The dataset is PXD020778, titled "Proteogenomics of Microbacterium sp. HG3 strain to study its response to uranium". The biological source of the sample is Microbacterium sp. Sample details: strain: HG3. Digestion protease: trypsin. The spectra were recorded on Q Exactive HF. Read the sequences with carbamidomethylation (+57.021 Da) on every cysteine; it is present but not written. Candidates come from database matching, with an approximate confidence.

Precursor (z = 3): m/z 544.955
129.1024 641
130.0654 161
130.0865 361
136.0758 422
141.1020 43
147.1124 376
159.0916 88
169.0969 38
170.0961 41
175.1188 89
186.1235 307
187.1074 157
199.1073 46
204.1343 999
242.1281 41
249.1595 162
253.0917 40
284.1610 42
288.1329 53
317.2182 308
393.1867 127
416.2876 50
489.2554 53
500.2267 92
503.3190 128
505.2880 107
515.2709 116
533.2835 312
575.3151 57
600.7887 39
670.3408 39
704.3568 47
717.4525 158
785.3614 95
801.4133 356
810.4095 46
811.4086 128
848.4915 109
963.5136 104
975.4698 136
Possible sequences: {"RAFGTHDMTLSVIGK": "99%"}
Modifications: none
Calculated monoisotopic mass: 1631.8454 Da
Share of listed intensity explained: 69%
Stretches of unproven order: R1-T5, T9-L10
Assignments:
147.11  y1
204.13  y2
317.22  y3
416.29  y4
503.32  y5
717.45  y7
848.49  y8
963.51  y9
533.28  b5
670.34  b6
785.36  b7
393.19  b7^2+
129.10  y1-H2O
130.09  y1-NH3
186.12  y2-H2O
187.11  y2-NH3
515.27  b5-H2O
500.23  b9-H2O^2+
505.29  a5
253.09  internal-HD